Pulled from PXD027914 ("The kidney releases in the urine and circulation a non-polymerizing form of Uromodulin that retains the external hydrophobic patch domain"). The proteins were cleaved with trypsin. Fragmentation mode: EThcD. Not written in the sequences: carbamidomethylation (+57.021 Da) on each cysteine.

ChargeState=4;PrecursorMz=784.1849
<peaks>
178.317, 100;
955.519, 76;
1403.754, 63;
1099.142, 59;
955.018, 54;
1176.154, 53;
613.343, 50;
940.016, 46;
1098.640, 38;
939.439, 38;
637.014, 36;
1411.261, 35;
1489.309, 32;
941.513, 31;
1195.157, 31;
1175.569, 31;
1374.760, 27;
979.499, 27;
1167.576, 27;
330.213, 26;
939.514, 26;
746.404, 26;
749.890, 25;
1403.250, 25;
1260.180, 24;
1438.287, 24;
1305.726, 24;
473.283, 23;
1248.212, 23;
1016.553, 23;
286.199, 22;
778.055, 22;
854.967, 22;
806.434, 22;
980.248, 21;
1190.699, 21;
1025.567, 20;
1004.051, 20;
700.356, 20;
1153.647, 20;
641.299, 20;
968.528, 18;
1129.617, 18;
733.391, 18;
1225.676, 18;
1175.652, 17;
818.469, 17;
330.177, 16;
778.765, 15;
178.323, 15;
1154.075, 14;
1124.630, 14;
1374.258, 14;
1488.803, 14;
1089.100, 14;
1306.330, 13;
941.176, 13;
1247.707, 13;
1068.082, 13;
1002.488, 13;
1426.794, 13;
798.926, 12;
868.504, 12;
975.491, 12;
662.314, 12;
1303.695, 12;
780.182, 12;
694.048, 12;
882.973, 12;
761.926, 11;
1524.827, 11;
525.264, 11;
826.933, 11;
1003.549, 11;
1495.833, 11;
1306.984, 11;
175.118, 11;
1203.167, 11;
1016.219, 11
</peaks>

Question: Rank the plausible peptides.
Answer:
1. AGALTVSELAAAGLPSLLVPLPHAIDDHQTR [99%]

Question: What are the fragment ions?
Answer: {"955.519": "y17++ 13C", "1403.754": "z27++ 13C", "1099.142": "c23++ 13C", "955.018": "y17++", "1098.640": "c23++", "939.439": "z8+", "637.014": "y17+++", "1411.261": "y27++", "1489.309": "c30++ 13C", "941.513": "y27+++ 13C", "1195.157": "z23++", "1374.760": "c28++ 13C", "330.213": "c4+", "746.404": "c8+", "749.890": "y13++", "1403.250": "z27++", "1438.287": "c29++", "1305.726": "c27++", "1248.212": "c26++", "1016.553": "z30+++ 13C", "854.967": "z15++", "806.434": "y14++", "1190.699": "c25++", "1004.051": "z18++ 13C", "700.356": "y12++", "641.299": "z5+H+", "1129.617": "c13+", "1225.676": "b14+", "1374.258": "c28++", "1488.803": "c30++", "941.176": "y27+++", "1426.794": "c16+", "525.264": "z4+", "1003.549": "z18++", "175.118": "y1+", "1203.167": "y23++", "1016.219": "z30+++"}

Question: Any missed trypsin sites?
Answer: There are none.

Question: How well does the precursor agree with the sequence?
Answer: The calculated m/z comes out at 784.1806, for an error of +5.5 ppm.